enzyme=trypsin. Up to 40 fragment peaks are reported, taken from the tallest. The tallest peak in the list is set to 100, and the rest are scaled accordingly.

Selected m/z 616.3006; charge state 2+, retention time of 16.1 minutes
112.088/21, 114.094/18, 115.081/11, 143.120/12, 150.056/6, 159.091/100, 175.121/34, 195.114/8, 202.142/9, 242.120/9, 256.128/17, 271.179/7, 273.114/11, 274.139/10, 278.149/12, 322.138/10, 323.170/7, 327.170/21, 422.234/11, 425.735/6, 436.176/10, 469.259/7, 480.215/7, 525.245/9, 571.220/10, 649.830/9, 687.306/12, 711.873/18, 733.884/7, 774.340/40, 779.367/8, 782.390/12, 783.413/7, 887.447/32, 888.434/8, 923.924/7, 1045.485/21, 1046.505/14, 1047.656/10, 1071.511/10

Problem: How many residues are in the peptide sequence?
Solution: It has 11 residues.

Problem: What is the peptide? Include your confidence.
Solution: SVSALSSFYDR
Assignment confidence: 99%

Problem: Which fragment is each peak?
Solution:
imm. R-NH3	112.088
y1+	175.121
b3-H2O+	256.128
y2-NH3+	273.114
b3+	274.139
int. SSF	322.138
b4-H2O+	327.170
y3-NH3+	436.176
y5+	687.306
y6+	774.340
b8+	779.367
y7+	887.447
y9+	1045.485
y9+ 13C	1046.505

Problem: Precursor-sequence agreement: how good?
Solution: Calc. m/z 616.3013, error -1.2 ppm.

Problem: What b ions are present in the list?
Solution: b3 and b8.

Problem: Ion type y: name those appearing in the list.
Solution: y1, y5, y6, y7 and y9.

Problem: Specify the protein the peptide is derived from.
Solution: Venom acid phosphatase Acph-1 (Q5BLY5), residues 87 to 97 (other genes whose proteins hold it: 1).